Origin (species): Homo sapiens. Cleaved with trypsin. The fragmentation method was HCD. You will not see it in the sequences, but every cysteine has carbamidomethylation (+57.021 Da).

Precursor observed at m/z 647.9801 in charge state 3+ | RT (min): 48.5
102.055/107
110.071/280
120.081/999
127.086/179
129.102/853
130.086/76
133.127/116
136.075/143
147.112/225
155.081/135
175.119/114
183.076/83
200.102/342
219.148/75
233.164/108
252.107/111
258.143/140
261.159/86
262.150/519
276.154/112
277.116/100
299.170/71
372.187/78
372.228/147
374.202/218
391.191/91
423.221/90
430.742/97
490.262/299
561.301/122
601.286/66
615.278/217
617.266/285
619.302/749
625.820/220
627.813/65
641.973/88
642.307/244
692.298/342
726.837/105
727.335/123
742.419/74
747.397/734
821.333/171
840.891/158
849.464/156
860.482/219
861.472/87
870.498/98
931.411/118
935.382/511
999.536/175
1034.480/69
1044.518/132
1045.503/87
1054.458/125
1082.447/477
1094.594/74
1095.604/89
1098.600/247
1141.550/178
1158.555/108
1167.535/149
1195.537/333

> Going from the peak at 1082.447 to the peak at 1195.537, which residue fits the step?
The difference is 113.090, which corresponds to leucine or isoleucine (L/I), residue mass 113.084.

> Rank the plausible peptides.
{"RQYEDEGGFLKEVESR": "99%"}

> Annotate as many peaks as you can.
175.119  y(1)
262.150  y(2)
391.191  y(3)
490.262  y(4)
619.302  y(5)
747.397  y(6)
374.202  y(6) 2+
860.482  y(7)
430.742  y(7) 2+
561.301  y(10) 2+
625.820  y(11) 2+
692.298  b(5)
821.333  b(6)
935.382  b(8)
1082.447  b(9)
1195.537  b(10)
726.837  b(12) 2+
840.891  b(14) 2+
601.286  y(5)-H2O
1054.458  a(9)
1167.535  a(10)
641.973  precursor-H2O 3+
642.307  precursor-NH3 3+
233.164  internal FL-CO
258.143  internal KE
261.159  internal FL
102.055  imm(E)
120.081  imm(F)
136.075  imm(Y)
727.335  b(12) 2+ iso1

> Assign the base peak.
m/z: 120.081 | Ion: imm(F) | Description: the immonium ion of phenylalanine